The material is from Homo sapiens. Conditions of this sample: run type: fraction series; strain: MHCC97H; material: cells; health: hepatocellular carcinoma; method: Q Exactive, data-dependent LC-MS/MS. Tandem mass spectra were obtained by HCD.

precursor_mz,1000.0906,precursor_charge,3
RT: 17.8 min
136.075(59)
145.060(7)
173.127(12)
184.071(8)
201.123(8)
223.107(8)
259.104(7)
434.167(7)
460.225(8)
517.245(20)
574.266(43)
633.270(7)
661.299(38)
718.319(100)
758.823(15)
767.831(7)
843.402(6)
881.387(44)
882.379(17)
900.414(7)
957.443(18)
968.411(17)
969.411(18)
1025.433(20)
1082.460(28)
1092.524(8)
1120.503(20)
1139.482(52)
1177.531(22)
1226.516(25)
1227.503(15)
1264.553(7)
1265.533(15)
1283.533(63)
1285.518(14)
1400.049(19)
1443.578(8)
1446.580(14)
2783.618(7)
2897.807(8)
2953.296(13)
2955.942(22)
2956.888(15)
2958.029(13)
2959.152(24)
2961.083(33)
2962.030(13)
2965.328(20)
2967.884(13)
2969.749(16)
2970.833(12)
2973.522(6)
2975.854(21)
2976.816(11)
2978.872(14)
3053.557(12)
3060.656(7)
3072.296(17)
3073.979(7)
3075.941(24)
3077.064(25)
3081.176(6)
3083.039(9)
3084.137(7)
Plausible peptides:
* ISGGGSRGGGGGGYGSGGSSYGSGGGSYGSGGGGGGGR: 0.99
Precursor mass error: -2.7 ppm; Intensity explained: 58%; Source protein: Keratin, type II cytoskeletal 1 (KRT1, P04264); Location: 512-549; Protein's organism: Homo sapiens
Annotation: imm(Y) at 136.08; SG internal at 145.06; a2 at 173.13; b2 at 201.12; SGGG internal at 259.10; y6 at 460.23; y7 at 517.25; y8 at 574.27; y17-H2O(2+) at 633.27; y9 at 661.30; y10 at 718.32; b20-H2O(2+) at 767.83; b11 at 843.40; y11 at 881.39; b12 at 900.41; b13 at 957.44; y12 at 968.41; y12+i at 969.41; y13 at 1025.43; y14 at 1082.46; b14 at 1120.50; y15 at 1139.48; b15 at 1177.53; y16 at 1226.52; b16 at 1264.55; y17-H2O at 1265.53; y17 at 1283.53; y18 at 1446.58